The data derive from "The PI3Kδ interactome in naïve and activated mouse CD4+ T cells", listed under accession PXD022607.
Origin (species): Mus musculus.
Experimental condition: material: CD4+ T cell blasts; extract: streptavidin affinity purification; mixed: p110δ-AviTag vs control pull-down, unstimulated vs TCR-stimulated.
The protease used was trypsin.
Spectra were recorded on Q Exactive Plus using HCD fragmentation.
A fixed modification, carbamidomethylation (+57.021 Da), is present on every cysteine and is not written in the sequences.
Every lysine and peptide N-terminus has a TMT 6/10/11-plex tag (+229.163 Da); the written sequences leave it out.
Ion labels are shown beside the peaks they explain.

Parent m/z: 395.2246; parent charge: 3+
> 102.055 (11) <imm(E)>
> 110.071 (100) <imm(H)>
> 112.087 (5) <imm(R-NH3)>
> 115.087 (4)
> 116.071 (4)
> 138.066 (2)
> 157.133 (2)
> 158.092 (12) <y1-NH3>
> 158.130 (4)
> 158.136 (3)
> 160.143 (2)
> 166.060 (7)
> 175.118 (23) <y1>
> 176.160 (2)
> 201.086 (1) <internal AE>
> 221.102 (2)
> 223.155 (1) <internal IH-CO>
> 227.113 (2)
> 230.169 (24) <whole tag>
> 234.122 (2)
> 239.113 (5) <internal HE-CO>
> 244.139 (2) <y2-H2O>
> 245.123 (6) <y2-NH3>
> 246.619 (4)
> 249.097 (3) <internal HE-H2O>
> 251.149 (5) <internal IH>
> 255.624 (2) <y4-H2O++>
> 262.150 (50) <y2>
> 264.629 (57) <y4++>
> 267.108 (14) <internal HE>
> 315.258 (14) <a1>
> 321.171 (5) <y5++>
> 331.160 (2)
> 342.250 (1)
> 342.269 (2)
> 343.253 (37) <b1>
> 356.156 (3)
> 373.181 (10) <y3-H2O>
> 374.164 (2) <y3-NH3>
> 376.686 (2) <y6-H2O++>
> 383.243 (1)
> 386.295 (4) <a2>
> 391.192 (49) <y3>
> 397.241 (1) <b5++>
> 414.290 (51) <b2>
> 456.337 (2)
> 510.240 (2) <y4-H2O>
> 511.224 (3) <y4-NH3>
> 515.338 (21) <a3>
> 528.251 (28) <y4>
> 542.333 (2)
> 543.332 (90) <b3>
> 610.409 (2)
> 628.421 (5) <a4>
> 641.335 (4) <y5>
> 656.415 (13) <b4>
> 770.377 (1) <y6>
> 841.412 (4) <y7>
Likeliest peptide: IAEIHESR (prob. 99%)
Molecular formula: C48[13C]4H87N14[15N]O16; Precursor error: -3.4 ppm; Explained intensity: 92%; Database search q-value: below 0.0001; Taxon: Mus musculus